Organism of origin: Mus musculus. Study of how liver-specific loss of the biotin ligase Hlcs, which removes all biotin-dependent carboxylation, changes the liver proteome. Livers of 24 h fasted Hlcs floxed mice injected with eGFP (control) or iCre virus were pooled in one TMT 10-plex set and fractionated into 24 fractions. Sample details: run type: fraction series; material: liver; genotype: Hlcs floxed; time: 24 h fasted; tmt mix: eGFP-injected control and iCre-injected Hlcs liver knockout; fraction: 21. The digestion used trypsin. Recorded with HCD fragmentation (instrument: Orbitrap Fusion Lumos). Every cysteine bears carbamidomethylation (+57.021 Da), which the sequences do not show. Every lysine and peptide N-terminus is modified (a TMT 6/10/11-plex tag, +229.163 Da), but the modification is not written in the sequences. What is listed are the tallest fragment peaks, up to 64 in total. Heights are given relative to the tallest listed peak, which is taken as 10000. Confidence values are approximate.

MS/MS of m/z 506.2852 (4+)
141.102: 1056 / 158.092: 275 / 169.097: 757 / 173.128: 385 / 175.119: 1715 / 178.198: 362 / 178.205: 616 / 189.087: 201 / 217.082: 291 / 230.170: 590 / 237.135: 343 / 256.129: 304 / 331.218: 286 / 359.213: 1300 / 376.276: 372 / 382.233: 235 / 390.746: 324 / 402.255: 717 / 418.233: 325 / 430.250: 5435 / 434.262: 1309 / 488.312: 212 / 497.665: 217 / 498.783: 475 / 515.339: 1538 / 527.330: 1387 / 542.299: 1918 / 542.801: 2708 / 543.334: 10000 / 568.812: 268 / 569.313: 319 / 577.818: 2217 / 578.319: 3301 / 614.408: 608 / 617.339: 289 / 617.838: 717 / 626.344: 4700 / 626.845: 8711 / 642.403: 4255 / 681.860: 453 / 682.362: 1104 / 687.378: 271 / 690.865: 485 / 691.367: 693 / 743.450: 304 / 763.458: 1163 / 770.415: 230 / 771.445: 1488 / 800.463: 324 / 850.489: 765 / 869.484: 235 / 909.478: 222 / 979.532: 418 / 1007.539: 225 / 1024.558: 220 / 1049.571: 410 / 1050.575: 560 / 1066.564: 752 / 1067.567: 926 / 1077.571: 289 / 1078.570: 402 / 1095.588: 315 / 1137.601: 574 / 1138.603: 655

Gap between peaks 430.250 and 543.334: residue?
The distance between the peaks is 113.084, which fits the residue mass of leucine or isoleucine (L/I), 113.084.

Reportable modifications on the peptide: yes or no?
No, nothing to report.

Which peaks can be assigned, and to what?
175.12 = y1 +R; 527.33 = y5; 390.75 = y7++ +PR; 434.26 = y8++ +S; 498.78 = y9++ +E; 542.30 = y10++ +S; 577.82 = y11++ +A; 626.34 = y12++ +P; 690.87 = y13++ +E; 359.21 = b1 +E; 430.25 = b2 +A; 543.33 = b3 +L; 642.40 = b4 +V; 771.45 = b5 +E; 158.09 = y1-NH3; 763.46 = y7-NH3; 382.23 = y7-NH3++; 979.53 = y9-NH3; 1066.56 = y10-NH3; 568.81 = y11-H2O++; 617.34 = y12-H2O++; 681.86 = y13-H2O++; 850.49 = b6-H2O; 1137.60 = b9-H2O; 331.22 = a1; 402.26 = a2; 515.34 = a3; 614.41 = a4; 743.45 = a5; 141.10 = int. PA-CO; 169.10 = int. PA; 189.09 = int. SE-CO; 217.08 = int. SE; 256.13 = int. PAS; 230.17 = tag ion; 569.31 = y11-H2O++ 13C; 691.37 = y13++ 13C; 1067.57 = y10-NH3 13C; 1138.60 = b9-H2O 13C

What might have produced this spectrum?
EALVEPASESPRPALAR
Confidence in the match: very high, 99%

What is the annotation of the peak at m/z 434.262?
The ion at m/z 434.262 is y8++, corresponding to the last 8 residues (SPRPALAR), charge 2+.

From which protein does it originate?
Na(+)/H(+) exchange regulatory cofactor NHE-RF1 (Nherf1, P70441), residues 266 to 282.